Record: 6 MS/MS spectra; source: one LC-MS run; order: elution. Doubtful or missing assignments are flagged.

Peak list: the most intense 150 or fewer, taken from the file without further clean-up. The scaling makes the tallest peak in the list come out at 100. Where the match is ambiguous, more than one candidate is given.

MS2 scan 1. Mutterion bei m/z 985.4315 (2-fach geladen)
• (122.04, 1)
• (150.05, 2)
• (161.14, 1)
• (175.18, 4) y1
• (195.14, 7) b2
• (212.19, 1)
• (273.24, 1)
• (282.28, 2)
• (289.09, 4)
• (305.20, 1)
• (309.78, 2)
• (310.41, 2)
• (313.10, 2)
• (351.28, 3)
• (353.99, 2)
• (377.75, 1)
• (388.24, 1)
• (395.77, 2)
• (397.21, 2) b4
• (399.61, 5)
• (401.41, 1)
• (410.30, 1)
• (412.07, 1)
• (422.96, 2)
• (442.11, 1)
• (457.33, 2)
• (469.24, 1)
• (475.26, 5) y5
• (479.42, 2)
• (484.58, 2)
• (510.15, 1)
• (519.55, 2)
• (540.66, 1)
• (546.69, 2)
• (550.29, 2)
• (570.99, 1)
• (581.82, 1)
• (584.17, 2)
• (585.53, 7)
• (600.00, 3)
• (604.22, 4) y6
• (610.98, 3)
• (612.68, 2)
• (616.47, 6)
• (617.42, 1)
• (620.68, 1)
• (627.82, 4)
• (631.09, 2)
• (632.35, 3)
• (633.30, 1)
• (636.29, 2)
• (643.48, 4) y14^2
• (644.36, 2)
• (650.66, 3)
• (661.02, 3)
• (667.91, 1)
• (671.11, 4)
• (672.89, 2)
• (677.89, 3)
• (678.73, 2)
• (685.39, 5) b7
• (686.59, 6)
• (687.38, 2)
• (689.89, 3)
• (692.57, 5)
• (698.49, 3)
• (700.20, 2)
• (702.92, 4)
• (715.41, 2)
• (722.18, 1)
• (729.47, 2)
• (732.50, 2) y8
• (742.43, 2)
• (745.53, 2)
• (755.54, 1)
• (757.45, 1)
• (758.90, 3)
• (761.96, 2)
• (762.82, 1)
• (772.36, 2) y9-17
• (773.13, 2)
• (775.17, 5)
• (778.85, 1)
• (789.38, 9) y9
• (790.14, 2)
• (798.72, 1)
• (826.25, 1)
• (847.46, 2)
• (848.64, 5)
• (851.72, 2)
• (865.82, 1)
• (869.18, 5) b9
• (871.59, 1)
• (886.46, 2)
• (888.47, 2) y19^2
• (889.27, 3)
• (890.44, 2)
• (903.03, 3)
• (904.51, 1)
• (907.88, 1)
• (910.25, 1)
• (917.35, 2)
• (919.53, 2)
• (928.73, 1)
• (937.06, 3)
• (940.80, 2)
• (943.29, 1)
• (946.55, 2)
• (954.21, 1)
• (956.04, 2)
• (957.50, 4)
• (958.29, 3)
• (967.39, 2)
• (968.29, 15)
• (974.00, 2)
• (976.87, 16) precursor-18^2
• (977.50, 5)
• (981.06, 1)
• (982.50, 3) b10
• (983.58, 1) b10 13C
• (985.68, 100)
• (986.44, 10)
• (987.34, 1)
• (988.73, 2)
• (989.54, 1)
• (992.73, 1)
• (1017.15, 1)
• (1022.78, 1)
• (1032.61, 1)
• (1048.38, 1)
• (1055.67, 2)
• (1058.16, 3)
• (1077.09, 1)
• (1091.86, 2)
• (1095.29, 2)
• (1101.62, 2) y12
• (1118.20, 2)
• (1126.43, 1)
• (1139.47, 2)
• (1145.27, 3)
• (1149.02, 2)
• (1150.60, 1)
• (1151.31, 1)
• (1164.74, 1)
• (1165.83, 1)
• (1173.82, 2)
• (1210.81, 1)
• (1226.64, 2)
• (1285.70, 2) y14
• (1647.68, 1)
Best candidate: GHN(+0.98)SSNSPSLQAGGAEGAGDR
Estimated confidence: 0.95

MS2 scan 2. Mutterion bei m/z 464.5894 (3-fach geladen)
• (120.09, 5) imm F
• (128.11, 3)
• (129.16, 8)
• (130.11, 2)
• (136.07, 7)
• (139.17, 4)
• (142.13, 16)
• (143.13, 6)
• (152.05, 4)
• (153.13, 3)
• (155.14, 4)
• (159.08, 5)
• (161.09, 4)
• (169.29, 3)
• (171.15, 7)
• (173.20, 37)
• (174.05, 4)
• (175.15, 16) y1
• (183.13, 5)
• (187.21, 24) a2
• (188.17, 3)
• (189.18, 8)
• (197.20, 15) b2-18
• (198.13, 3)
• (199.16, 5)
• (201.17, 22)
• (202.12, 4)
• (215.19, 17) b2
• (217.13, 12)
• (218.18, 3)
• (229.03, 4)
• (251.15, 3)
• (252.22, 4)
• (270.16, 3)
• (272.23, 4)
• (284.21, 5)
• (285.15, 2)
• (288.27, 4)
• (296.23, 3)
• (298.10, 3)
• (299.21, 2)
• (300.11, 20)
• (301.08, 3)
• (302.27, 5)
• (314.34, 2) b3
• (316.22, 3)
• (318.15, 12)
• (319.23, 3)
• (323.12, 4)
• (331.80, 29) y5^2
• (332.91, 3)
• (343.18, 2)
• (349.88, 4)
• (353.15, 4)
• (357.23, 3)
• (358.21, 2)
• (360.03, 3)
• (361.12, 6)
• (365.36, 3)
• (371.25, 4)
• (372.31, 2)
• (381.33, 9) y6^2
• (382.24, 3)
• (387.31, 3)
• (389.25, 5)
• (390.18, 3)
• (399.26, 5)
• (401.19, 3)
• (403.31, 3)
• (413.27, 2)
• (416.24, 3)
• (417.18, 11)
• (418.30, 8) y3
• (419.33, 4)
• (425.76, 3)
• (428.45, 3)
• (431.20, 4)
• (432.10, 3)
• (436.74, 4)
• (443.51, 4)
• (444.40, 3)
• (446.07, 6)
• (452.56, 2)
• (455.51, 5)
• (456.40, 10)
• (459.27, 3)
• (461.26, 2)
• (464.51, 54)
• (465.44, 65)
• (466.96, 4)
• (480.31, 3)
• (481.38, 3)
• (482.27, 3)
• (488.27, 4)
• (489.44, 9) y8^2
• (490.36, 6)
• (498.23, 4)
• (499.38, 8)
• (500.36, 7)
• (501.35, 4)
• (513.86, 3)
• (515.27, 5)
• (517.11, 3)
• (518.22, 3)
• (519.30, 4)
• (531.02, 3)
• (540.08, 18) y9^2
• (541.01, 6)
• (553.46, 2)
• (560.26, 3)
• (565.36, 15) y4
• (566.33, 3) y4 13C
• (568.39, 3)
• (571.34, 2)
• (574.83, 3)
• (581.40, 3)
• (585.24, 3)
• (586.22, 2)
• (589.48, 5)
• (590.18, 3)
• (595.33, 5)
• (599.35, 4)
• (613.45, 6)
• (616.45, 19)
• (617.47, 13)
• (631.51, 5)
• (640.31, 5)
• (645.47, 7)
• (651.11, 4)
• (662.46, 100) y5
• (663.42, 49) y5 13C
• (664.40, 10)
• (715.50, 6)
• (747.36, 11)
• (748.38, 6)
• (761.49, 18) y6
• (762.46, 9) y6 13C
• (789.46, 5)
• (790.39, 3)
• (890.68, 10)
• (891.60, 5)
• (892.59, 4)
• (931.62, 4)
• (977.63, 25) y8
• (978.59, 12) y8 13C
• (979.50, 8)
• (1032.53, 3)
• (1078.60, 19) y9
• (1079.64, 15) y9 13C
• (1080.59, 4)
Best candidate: ITVTSEVPFS(+27.99)KR
Estimated confidence: 0.90

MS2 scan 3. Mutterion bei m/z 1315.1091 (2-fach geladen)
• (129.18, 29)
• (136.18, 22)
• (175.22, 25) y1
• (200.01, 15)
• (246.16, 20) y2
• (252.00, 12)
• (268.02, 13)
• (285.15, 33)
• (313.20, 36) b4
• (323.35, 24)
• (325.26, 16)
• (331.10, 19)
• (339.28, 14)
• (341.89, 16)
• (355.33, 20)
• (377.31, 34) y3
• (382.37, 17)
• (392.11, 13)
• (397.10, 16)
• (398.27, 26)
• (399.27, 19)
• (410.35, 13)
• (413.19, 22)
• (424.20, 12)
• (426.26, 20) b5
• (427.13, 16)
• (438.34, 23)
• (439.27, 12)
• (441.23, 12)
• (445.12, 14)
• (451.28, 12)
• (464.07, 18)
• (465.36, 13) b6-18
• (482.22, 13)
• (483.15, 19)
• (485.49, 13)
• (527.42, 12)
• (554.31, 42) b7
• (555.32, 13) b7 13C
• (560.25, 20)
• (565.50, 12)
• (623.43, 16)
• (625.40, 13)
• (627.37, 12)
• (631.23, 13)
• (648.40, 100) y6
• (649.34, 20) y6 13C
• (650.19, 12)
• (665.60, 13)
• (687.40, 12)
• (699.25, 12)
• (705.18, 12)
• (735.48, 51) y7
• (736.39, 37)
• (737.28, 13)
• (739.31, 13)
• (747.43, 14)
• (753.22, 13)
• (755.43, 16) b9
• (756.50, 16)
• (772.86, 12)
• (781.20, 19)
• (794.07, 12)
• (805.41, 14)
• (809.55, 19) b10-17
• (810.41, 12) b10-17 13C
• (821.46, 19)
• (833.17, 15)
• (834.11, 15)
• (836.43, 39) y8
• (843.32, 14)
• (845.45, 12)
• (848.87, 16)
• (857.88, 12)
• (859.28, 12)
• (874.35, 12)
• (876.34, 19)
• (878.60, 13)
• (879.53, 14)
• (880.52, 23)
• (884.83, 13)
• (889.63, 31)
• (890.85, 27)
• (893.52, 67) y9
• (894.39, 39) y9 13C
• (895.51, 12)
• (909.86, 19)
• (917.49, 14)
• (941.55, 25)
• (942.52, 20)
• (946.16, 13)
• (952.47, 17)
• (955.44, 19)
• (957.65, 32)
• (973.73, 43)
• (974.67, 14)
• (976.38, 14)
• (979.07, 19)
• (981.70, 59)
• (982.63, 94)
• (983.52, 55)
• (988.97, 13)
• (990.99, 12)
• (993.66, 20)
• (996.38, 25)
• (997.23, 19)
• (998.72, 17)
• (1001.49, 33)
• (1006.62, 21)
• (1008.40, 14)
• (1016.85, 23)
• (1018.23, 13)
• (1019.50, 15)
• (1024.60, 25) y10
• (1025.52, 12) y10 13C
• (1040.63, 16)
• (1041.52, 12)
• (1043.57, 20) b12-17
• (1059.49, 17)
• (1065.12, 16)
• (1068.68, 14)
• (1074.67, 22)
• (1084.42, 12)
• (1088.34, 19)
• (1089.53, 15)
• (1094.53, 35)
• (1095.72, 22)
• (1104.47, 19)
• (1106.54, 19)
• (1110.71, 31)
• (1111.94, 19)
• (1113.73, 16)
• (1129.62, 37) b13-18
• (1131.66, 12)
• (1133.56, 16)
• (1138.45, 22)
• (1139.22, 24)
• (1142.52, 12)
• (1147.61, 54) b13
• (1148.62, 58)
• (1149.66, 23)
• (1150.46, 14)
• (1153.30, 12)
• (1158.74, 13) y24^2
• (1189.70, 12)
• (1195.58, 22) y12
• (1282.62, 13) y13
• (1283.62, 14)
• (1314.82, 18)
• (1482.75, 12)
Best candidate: AAGLLGANSASFSQASGNMGTSPSSMAR at M+1
Estimated confidence: 0.90
Alternatives: AAGLLGAN(+0.98)SASFSQASGNMGTSPSSMAR, 0.05
A deamidated peptide is hard to tell from a heavier isotope of the unmodified one.

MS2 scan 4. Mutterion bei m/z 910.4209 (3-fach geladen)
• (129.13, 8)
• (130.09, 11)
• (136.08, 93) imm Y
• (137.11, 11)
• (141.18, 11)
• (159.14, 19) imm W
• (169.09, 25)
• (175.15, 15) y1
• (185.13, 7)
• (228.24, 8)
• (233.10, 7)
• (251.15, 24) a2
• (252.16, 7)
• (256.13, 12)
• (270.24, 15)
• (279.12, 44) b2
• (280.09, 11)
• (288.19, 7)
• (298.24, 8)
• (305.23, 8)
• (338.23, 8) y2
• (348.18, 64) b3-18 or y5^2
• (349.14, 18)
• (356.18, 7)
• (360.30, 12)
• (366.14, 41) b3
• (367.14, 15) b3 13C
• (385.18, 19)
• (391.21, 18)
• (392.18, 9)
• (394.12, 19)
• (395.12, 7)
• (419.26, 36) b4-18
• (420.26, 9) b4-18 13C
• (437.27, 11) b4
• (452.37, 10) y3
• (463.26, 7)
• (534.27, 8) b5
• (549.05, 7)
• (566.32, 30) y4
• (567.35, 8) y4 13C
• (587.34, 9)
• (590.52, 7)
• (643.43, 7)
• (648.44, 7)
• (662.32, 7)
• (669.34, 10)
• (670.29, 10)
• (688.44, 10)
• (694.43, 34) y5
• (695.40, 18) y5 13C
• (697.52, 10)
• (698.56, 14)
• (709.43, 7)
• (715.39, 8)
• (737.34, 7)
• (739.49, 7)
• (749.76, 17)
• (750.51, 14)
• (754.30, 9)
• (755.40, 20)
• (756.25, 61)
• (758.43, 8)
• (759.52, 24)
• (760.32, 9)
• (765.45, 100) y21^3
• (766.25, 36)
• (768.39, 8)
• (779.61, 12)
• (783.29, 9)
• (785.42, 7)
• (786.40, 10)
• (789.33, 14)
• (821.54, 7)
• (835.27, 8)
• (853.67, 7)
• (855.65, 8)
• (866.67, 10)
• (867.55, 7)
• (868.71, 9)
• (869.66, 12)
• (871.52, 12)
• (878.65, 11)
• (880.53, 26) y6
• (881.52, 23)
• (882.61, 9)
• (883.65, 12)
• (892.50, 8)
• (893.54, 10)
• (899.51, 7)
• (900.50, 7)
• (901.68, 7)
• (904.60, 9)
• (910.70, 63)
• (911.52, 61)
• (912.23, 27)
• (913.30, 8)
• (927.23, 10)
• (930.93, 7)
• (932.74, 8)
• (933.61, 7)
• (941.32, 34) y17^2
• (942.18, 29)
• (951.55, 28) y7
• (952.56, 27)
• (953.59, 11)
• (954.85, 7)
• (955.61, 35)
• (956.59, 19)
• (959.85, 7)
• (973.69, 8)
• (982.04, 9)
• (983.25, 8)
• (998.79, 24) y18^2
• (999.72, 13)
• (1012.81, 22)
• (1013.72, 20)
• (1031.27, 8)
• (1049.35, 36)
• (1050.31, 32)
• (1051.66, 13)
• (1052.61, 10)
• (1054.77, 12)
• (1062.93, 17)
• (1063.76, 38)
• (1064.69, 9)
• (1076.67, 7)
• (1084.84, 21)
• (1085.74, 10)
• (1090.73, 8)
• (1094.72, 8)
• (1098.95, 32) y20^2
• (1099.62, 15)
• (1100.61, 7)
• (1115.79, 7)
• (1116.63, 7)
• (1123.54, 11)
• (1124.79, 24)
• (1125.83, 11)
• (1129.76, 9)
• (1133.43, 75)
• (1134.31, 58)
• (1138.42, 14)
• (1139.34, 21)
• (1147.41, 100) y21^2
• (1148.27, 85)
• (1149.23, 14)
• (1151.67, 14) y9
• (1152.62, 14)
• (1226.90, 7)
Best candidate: YDSAPAT(+27.99)DGSGTALGWTVAWKNNYR
Estimated confidence: 0.35
Alternatives: YDSAPATDGS(+27.99)GTALGWTVAWKNNYR, 0.35; YDSAPATDGSGT(+27.99)ALGWTVAWKNNYR, 0.15
The fragments leave the site open.

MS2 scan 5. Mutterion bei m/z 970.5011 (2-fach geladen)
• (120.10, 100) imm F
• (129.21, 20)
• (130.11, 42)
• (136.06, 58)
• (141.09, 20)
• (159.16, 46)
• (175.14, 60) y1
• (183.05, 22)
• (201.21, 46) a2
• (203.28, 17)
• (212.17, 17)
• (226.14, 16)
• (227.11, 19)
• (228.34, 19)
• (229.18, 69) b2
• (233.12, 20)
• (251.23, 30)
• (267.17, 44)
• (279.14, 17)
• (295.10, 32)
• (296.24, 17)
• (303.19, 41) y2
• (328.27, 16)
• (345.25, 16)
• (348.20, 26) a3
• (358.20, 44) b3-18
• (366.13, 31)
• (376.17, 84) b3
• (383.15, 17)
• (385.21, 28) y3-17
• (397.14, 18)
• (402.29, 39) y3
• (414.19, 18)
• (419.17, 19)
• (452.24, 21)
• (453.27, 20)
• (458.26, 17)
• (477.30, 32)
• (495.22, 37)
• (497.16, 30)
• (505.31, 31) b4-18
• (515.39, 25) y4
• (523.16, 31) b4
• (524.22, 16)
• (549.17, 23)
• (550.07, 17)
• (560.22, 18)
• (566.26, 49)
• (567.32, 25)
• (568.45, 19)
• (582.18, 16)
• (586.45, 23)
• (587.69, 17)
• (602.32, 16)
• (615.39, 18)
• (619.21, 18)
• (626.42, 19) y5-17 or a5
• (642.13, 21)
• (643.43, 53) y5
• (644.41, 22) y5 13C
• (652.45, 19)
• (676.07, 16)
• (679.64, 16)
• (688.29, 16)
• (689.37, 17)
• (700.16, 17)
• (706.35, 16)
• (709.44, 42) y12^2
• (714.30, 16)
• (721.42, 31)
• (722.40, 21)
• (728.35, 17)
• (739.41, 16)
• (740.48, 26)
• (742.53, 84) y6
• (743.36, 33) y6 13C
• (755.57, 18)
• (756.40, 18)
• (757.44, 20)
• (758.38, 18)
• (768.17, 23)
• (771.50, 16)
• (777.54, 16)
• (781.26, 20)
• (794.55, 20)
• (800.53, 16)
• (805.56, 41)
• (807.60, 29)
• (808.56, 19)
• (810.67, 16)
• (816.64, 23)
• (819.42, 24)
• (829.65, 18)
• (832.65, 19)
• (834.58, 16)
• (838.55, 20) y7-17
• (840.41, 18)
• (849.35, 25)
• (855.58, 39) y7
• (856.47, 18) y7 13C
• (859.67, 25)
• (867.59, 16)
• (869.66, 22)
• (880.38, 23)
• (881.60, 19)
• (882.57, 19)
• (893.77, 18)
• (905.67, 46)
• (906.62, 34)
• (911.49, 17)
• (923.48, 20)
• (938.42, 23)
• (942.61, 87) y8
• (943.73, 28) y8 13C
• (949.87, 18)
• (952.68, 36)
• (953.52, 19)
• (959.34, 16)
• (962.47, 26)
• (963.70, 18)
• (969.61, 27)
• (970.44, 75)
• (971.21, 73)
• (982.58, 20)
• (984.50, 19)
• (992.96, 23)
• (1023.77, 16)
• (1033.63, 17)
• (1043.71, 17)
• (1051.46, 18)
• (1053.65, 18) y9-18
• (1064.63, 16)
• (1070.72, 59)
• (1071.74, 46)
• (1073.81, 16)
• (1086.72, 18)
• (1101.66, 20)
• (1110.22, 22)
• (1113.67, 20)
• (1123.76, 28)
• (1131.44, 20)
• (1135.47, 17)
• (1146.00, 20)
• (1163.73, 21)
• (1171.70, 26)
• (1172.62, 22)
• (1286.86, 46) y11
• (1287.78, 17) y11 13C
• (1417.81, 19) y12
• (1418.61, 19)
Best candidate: EVFFMNTQ(+0.98)SIVQLVQR
Estimated confidence: 0.50
Alternatives: EVFFMN(+0.98)TQSIVQLVQR, 0.45
The fragments leave the site open.

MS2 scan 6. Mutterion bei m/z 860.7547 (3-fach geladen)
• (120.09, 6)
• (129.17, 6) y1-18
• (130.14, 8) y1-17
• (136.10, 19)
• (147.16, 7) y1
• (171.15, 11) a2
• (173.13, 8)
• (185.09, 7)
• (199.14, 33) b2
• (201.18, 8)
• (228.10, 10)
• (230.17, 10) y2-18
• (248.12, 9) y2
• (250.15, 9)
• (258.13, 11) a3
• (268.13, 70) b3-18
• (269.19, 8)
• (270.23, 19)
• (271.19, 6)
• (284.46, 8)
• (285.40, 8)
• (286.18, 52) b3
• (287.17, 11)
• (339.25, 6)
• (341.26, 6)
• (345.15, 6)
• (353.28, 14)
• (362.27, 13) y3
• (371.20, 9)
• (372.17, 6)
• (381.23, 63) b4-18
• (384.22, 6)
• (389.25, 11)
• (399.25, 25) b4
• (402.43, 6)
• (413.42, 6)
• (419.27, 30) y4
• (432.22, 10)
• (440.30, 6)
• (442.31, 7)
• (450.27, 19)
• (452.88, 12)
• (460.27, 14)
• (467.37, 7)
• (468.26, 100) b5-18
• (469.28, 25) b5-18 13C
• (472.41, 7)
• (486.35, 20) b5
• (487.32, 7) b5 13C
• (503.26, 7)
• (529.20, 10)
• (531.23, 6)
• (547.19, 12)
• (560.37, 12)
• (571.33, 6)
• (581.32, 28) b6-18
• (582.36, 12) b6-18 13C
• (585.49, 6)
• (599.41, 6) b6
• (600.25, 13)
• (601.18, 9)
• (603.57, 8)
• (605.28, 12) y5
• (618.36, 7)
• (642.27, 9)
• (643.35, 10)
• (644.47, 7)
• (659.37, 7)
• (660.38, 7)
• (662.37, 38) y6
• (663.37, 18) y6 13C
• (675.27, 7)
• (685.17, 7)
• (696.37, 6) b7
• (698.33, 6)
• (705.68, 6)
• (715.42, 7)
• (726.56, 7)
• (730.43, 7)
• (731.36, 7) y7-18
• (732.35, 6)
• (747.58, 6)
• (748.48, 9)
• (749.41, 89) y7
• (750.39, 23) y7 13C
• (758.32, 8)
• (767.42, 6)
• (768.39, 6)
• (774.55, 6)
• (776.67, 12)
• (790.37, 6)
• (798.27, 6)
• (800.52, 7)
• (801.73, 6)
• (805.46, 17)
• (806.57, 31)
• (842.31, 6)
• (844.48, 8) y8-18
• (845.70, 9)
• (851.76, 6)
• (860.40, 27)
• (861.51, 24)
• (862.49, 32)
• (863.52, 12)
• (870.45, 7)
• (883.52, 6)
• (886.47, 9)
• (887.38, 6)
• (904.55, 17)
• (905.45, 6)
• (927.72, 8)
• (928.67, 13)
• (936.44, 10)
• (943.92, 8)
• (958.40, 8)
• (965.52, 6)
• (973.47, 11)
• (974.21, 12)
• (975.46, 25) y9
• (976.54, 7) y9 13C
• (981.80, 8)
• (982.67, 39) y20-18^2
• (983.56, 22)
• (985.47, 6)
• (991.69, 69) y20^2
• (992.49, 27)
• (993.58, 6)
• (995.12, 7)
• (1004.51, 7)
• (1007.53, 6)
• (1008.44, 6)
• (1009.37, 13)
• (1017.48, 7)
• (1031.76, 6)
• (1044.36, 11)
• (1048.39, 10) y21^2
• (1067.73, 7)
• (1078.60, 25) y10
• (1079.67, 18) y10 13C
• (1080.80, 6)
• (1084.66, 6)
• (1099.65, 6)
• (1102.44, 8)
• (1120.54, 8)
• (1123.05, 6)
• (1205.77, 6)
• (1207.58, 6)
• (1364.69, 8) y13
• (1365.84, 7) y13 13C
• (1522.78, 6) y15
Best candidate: [+27.9949]-VASISLPTSCASAGTQCLISGWGNTK
Estimated confidence: 0.40

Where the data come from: Organism: Homo sapiens. Sample details: strain: HEK-293T/17; material: cells, whole-cell extract; extract: streptavidin affinity purification, on-bead tryptic digest. Digestion of the proteins employed trypsin. Spectra from Orbitrap Fusion, fragmentation method HCD. Expect fragment mass errors of up to 0.5 m/z.